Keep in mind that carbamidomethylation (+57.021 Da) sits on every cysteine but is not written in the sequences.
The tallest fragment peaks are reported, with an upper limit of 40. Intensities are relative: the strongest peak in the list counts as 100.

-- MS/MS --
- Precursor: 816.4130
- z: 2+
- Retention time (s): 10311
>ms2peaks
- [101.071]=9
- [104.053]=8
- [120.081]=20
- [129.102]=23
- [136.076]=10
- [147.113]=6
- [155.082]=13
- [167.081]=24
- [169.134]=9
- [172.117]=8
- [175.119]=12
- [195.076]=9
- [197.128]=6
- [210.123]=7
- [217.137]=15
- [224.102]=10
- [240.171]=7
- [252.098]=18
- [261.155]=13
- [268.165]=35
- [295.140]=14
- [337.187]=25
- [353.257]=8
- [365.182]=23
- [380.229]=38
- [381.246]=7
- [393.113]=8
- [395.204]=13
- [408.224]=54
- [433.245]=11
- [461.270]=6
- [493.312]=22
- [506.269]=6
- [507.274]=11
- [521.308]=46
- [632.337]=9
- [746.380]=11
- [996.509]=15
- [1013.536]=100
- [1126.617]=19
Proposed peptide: AS[Phospho]PGLLPVANGNSLNK
Match probability: 99%
Modifications: phosphorylation on S2; Elemental formula: C67H115N20O25P; Theoretical neutral mass: 1630.8080 Da; Precursor mass error: +2.1 ppm; Matched intensity: 57%; Bonds covered: 8 of 15; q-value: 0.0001; Residues the ladder does not order: A1-G4, P7-A9, G11-N12, S13-L14
Peak labels:
| m/z | ion |
|---|---|
| 129.102 | y1-H2O |
| 147.113 | y1 |
| 155.082 | int. PG |
| 169.134 | int. PV-CO |
| 197.128 | int. PV |
| 261.155 | y2 |
| 268.165 | int. PGL |
| 295.140 | b4-H3PO4 |
| 381.246 | int. PGLL |
| 393.113 | b4 |
| 408.224 | b5-H3PO4 |
| 461.270 | y4 |
| 507.274 | y10++ |
| 521.308 | b6-H3PO4 |
| 632.337 | y6 |
| 746.380 | y7 |
| 996.509 | y10-NH3 |
| 1013.536 | y10 |
| 1126.617 | y11 |

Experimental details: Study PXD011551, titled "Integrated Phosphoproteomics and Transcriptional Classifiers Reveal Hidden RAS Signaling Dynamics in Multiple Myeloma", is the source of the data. The sample was prepared from Homo sapiens. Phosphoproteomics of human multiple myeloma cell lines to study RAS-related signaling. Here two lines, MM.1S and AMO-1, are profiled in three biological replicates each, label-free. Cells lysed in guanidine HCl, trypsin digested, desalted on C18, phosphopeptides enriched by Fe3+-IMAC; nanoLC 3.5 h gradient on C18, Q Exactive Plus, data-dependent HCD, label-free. The sample: health: multiple myeloma; strain: MM.1S; extract: phosphopeptide enrichment (Fe3+-IMAC). The digesting enzyme was trypsin. Mass spectrometer: Q Exactive Plus. Fragmentation method: HCD.